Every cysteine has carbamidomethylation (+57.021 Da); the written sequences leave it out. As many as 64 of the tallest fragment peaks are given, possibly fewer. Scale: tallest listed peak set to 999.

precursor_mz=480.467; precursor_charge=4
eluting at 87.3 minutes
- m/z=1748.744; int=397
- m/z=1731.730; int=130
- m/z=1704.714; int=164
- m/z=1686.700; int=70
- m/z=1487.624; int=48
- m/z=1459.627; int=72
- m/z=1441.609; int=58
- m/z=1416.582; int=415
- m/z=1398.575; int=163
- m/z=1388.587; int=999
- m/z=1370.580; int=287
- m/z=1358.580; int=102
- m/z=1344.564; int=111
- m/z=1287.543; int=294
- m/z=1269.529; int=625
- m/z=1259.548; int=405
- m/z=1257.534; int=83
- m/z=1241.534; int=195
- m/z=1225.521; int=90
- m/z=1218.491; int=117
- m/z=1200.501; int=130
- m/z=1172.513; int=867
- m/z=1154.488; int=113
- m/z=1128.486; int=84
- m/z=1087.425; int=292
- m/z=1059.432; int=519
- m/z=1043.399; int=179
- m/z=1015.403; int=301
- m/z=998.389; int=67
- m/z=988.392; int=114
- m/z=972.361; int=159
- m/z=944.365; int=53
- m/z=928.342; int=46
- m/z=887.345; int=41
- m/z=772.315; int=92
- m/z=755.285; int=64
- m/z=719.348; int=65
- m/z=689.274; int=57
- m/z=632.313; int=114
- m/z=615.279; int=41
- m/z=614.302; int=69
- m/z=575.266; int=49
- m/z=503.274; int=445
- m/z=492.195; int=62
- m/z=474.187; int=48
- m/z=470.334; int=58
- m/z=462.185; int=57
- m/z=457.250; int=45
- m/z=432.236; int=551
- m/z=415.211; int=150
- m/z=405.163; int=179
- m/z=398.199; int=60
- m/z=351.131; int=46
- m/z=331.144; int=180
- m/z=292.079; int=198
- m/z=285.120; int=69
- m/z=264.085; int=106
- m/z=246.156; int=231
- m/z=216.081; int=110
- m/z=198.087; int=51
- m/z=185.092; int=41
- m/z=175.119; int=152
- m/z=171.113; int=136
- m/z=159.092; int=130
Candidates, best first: unassigned

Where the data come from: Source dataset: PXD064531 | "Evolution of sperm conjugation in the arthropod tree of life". Sample conditions: organism: Cuerna striata; material: spermatostyles (pooled from several males); extract: SDS-PAGE gel slice, in-gel tryptic digest; fraction: gel slice 3. Proteins were subjected to digestion with trypsin. The data come from Orbitrap Fusion Lumos.